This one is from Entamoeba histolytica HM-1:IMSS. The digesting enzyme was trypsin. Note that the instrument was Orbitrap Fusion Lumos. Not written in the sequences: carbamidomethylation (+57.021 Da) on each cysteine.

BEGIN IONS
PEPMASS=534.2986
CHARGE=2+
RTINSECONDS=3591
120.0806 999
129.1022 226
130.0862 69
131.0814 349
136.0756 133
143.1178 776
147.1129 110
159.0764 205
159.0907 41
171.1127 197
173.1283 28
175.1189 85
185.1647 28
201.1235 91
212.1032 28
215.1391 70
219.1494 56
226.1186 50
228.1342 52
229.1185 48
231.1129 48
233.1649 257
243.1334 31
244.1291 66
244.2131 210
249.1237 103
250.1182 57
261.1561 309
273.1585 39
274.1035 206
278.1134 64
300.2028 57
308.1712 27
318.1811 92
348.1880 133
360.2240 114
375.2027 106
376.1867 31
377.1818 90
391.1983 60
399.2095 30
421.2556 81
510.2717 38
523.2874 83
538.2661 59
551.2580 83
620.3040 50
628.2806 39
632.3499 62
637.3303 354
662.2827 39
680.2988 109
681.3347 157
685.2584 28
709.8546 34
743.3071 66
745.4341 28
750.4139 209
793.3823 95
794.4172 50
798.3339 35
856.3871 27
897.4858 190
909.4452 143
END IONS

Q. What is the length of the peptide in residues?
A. The peptide has 9 residues.

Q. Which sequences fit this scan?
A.
  GIFINYVNK (99%)

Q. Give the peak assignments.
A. 120.0806 (imm F) | 129.1022 (y1-H2O+) | 130.0862 (y1-NH3+) | 136.0756 (imm Y) | 143.1178 (a2+) | 147.1129 (y1+) | 171.1127 (b2+) | 228.1342 (IN internal) | 244.1291 (y2-NH3+) | 250.1182 (NY-CO internal) | 261.1561 (y2+) | 278.1134 (NY internal) | 318.1811 (b3+) | 360.2240 (y3+) | 375.2027 (FIN internal) | 377.1818 (NYV internal) | 391.1983 (INY internal) | 523.2874 (y4+) | 538.2661 (FINY internal) | 620.3040 (y5-NH3+) | 637.3303 (y5+) | 750.4139 (y6+) | 897.4858 (y7+)

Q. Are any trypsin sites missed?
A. The peptide contains none.

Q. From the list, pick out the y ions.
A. y1, y2, y3, y4, y5, y6 and y7.

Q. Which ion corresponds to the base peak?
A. Peak at m/z 120.0806, assigned imm F: the immonium ion of phenylalanine.

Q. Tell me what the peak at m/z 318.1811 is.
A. Peak at m/z 318.1811, assigned b3+: the first 3 residues (GIF), charge 1+.